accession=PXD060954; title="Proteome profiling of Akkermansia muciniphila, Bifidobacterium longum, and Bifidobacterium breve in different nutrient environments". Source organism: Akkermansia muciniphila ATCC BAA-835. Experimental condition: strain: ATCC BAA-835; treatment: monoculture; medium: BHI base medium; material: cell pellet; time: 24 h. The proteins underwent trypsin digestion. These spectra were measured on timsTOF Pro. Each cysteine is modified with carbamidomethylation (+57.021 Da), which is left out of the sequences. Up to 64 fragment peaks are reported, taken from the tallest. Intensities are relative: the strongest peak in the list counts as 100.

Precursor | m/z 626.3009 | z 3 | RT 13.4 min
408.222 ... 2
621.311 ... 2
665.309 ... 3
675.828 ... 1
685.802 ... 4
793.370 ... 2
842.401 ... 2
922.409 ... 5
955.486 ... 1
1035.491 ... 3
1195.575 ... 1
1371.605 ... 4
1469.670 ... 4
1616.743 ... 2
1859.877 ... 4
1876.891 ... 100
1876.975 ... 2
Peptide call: GRENAHQELGYDVFNK (highly likely, 90%)
Calculated mass: 1875.8864 Da | Matched intensity: 90% | Source protein: Translation initiation factor IF-3 (infC, B2UMJ5) | Location: 138-153
Fragment matches:
- y3, 408.22
- b6, 665.31
- b12(2+), 685.80
- b7, 793.37
- y7, 842.40
- b8, 922.41
- y8, 955.49
- b9, 1035.49
- b13, 1469.67
- b14, 1616.74
- parent, 1876.89